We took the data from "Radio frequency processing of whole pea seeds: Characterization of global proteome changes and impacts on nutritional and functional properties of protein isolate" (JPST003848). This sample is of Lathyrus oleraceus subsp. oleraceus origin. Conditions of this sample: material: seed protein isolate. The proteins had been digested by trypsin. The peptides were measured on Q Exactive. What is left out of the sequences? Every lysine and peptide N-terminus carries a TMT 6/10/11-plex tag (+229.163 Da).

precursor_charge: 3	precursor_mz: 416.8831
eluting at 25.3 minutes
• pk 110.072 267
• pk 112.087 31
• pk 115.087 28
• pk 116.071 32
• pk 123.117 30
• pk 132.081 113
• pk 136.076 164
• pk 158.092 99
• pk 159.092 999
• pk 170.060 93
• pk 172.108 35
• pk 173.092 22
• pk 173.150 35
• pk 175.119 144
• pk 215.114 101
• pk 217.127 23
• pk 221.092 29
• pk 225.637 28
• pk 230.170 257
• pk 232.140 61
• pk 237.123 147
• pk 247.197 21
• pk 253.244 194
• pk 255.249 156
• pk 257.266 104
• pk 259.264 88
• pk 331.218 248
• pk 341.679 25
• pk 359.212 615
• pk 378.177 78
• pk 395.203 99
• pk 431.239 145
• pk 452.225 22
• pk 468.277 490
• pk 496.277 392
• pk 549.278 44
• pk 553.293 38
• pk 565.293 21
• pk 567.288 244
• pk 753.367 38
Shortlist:
  EHWATYGR (confidence 99%)
Monoisotopic mass: 1247.6250 Da
Precursor error: +2.0 ppm
Order not fixed by the main ion series: A4-T5
Fragment matches:
175.119	y1 +R
232.140	y2 +G
395.203	y3 +Y
567.288	y5 +AT
753.367	y6 +W
359.212	b1 +E
496.277	b2 +H
341.679	b3 2+ +W
158.092	y1-NH3
215.114	y2-NH3
378.177	y3-NH3
549.278	y5-H2O
331.218	a1
468.277	a2
173.092	int(AT)
221.092	int(YG)
110.072	immonium H
112.087	immonium R-NH3
136.076	immonium Y
159.092	immonium W
230.170	whole tag